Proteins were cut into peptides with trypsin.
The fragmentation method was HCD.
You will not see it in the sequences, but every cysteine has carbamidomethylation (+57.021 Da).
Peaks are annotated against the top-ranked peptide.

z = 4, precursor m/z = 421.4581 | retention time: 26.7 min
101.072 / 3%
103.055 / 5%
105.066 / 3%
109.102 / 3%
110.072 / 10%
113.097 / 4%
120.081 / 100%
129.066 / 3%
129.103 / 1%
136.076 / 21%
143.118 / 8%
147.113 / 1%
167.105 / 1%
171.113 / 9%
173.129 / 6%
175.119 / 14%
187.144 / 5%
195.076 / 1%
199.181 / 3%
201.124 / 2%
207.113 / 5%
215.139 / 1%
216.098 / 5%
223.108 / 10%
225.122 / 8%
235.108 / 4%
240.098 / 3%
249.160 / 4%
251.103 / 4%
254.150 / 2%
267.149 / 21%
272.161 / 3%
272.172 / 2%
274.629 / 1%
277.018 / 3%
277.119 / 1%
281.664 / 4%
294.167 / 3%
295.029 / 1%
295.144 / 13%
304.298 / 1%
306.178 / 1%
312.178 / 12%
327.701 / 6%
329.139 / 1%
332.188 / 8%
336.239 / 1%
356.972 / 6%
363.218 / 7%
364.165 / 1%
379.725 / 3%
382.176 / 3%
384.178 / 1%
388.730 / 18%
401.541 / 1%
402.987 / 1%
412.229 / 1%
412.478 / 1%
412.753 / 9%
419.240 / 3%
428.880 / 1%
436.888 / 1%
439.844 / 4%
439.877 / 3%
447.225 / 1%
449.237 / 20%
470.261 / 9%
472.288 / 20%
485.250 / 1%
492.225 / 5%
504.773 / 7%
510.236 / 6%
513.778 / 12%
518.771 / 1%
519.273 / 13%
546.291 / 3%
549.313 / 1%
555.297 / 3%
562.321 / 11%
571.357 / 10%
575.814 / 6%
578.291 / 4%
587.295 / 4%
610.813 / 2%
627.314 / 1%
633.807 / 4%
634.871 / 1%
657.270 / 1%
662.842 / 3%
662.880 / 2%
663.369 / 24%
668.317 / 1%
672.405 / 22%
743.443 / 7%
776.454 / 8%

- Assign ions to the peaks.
  175.119: y1 +R, 312.178: y2 +H, 449.237: y3 +H, 225.122: y3++, 562.321: y4 +I, 281.664: y4++, 663.369: y5 +T, 332.188: y5++, 776.454: y6 +L, 388.730: y6++, 470.261: y7++ +Y, 513.778: y8++ +S, 587.295: y9++ +M(+15.99), 295.144: b2 +FF, 382.176: b3 +S, 510.236: b4 +Q, 657.270: b5 +M(+15.99), 294.167: y2-H2O, 379.725: y6-H2O++, 504.773: y8-H2O++, 555.297: y9-CH4SO++, 578.291: y9-H2O++, 364.165: b3-H2O, 492.225: b4-H2O, 267.149: a2, 187.144: LT-CO internal, 207.113: FS-CO internal, 215.139: LT internal, 216.098: SQ internal, 223.108: SY-CO internal, 235.108: FS internal, 251.103: SY internal, 101.072: Imm-Q, 110.072: Imm-H, 120.081: Imm-F, 136.076: Imm-Y

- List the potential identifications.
    FFSQM(+15.99)SYLTIHHR (99%)

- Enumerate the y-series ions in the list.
  y1, y2, y3, y4, y5, y6, y7, y8 and y9.

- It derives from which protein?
  Zinc finger protein 12 (ZNF12, P17014), residues 557 to 569.